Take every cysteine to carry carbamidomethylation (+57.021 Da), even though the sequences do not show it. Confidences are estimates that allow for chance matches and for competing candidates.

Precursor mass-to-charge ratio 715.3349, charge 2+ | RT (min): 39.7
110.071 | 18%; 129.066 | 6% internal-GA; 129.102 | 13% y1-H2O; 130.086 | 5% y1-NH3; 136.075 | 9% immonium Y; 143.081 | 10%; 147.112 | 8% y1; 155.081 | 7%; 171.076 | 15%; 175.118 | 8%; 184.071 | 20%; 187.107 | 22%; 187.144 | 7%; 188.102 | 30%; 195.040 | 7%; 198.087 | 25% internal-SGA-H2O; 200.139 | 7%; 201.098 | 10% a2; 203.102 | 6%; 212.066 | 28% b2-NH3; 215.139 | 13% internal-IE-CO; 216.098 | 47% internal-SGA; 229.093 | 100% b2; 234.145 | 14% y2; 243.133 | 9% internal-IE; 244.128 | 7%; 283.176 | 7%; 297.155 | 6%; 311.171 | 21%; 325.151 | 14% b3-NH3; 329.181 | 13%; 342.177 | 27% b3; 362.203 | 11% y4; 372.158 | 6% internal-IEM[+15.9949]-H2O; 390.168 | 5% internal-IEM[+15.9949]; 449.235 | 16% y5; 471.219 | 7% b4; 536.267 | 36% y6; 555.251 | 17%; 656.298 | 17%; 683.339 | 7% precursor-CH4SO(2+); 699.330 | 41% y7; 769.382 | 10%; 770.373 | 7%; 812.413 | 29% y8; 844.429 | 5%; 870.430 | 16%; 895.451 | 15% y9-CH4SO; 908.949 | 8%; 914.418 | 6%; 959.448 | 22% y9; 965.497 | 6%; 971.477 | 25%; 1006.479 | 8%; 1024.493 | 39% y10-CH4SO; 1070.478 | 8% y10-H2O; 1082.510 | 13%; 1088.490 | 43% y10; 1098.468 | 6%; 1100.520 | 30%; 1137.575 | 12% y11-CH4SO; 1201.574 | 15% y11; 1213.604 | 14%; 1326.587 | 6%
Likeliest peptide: NNIEM[+15.9949]LYSSGASK
Estimated confidence: 0.99
Modified residues: oxidation on M5 | Monoisotopic mass: 1428.6555 Da | Error: -0.2 ppm | Matched intensity: 61% | Backbone bonds with an ion: 10 of 12 | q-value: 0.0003 | Precursor neutral mass: 1428.655 Da | Residues whose order the peaks leave open: G10-A11

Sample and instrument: The sample: organism: Brassica napus; material: rapeseed protein isolate; extract: alkaline extraction, acid precipitation, soluble at pH 7.2, ultrafiltration 3 kDa. Proteins were proteolysed with trypsin. MS instrument: Orbitrap Exploris 480 | fragmentation: HCD.